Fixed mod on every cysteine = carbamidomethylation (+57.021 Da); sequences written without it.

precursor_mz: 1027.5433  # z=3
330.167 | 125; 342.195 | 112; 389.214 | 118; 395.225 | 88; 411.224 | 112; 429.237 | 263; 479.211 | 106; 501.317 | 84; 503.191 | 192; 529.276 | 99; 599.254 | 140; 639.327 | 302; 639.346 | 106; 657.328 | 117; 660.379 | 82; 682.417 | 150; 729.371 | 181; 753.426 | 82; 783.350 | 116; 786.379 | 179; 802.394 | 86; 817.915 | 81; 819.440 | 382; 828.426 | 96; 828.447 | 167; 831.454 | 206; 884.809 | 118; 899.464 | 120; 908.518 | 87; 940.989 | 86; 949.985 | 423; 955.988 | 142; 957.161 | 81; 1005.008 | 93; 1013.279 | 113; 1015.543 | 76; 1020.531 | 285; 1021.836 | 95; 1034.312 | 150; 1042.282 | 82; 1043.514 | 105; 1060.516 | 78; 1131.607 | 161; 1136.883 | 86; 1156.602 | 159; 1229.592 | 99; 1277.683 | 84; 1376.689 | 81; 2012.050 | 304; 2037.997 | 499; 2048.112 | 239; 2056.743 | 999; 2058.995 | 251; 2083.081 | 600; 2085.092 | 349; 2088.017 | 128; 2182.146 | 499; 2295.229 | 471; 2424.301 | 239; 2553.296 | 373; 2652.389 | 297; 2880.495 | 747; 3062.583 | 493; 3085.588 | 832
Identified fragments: 389.214 (y3), 819.440 (y7), 529.276 (y9++), 949.985 (y17++), 2012.050 (y18), 2083.081 (y19), 2182.146 (y20), 2295.229 (y21), 2424.301 (y22), 2553.296 (y23), 2652.389 (y24), 2880.495 (y26), 429.237 (b4), 786.379 (b7), 899.464 (b8), 955.988 (b18++), 1131.607 (b21++), 802.394 (y7-NH3), 940.989 (y17-H2O++), 411.224 (b4-H2O), 639.327 (b6-H2O)
Proposed peptide: TVVEVEELVAIGELDKDAIHTPGIYVDR - probable, 90%
Elemental formula: C137H222N34O46
Precursor mass error: +0.1 ppm
Share of listed intensity explained: 43%
Cleavages seen: 13 of 27
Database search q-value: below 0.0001
Protein's organism: Caulobacter vibrioides
Order not shown by the fragments: T1-V2, V3-E4, G12-A18, H20-T21, P22-Y25, V26-R28

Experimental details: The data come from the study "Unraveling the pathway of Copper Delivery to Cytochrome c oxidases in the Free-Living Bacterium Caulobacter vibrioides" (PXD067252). The sample under study is from Caulobacter vibrioides NA1000. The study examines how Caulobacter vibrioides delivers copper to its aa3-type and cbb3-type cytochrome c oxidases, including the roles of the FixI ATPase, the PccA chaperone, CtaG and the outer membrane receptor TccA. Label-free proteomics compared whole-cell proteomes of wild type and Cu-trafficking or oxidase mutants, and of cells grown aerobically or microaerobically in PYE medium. Sample details: strain: NA1000; material: whole cells. Proteins were digested with trypsin. The instrument in this experiment was timsTOF Pro.